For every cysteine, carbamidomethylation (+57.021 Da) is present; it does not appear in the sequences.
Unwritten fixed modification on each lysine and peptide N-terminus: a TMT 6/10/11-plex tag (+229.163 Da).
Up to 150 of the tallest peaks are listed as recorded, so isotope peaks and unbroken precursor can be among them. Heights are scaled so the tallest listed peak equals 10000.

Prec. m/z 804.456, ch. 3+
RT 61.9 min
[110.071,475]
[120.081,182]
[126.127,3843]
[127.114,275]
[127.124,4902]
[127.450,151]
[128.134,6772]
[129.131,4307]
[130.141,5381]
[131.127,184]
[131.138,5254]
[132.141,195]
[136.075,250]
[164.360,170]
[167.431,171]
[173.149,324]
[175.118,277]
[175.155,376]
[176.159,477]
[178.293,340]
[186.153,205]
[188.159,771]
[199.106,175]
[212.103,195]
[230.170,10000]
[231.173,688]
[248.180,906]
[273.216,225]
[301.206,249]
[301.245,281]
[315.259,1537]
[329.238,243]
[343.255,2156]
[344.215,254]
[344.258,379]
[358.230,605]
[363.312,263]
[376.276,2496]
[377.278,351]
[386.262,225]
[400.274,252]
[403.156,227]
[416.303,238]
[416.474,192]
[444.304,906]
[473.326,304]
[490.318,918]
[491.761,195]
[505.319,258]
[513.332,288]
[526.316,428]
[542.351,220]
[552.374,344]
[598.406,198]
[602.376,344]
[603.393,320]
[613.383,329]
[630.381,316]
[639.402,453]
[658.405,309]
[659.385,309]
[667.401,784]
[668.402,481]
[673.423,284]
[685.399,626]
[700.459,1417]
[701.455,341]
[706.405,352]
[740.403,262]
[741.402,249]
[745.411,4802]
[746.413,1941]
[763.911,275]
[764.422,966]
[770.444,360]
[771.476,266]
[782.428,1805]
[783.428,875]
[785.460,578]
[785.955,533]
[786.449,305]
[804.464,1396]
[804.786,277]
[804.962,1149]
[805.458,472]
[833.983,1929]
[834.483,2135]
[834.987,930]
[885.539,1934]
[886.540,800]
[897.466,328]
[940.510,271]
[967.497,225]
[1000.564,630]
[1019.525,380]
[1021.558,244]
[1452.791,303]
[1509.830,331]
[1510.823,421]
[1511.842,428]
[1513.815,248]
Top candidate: ITWDPPKDN[+0.9840]GGAPINK
Confidence: firm, 99%
Alternative assignments: none
Formula: C101[13C]12H178N23[15N]3O31 | Calculated mass: 2410.3465 Da | Bonds covered: 10 of 15 | Protein match: Fibronectin type-III domain-containing protein 3A (Fndc3a, Q8BX90) | Precursor neutral mass: 2410.346 Da | Stretches of unproven order: P6-D8, G10-A12, P13-I14
Matched peaks:
126.13  reporter
127.12  reporter
128.13  reporter
129.13  reporter
130.14  reporter
131.14  reporter
132.14  reporter iso1
230.17  intact tag
231.17  intact tag iso1
315.26  a_1
343.26  b_1
344.26  b_1 iso1
376.28  y_1
377.28  y_1 iso1
416.30  a_2
444.30  b_2
490.32  y_2
552.37  int. PPK
630.38  b_3
667.40  int. DPPK
668.40  int. DPPK iso1
700.46  y_4
706.41  b_8²⁺
745.41  b_4
746.41  b_4 iso1
763.91  b_9²⁺
782.43  int. PPKDN[+0.9840]
783.43  int. PPKDN[+0.9840] iso1
785.46  y_11²⁺
785.96  y_11²⁺ iso1
833.98  y_12²⁺
834.48  y_12²⁺ iso1
834.99  y_12²⁺ iso2
885.54  y_7
886.54  y_7 iso1
1000.56  y_8

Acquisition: Species listed for the study: Homo sapiens and Mus musculus. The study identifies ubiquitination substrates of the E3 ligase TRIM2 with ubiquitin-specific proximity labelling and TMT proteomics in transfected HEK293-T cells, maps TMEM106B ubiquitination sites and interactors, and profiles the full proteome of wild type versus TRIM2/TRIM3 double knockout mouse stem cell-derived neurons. Sample conditions: method: TMT isobaric labelling, high pH reversed-phase fractionation, nanoLC-MS/MS DDA; fraction: fraction 3. Digestion: trypsin. The experiment used HCD for fragmentation.